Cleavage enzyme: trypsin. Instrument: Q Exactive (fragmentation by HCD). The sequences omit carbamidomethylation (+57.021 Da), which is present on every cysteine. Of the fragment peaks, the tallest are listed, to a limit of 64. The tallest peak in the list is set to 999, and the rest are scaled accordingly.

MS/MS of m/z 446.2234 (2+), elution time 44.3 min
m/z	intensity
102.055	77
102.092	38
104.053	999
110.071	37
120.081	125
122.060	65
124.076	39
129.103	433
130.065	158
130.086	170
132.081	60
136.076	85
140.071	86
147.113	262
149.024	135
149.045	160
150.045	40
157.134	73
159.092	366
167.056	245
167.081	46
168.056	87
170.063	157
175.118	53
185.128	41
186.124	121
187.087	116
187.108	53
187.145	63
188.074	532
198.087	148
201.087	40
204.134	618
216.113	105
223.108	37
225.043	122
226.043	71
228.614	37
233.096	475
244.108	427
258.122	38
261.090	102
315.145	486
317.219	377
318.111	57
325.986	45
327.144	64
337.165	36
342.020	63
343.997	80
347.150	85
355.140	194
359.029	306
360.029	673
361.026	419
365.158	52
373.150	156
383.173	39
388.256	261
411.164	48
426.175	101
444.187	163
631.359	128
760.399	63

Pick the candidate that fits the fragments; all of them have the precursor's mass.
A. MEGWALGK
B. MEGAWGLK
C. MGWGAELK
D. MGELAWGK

The answer is A. b and y ions matched: 8 for A, 6 for B, 2 for C and 4 for D.

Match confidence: 0.99
Annotated peaks:
- 147.113: y_1
- 204.134: y_2
- 317.219: y_3
- 388.256: y_4
- 631.359: y_6
- 760.399: y_7
- 261.090: b_2
- 318.111: b_3
- 129.103: y_1-H2O
- 130.086: y_1-NH3
- 186.124: y_2-H2O
- 187.108: y_2-NH3
- 233.096: a_2
- 315.145: GWA internal
- 355.140: EGW-H2O internal
- 373.150: EGW internal
- 444.187: EGWA internal
- 102.055: imm. E
- 104.053: imm. M
- 159.092: imm. W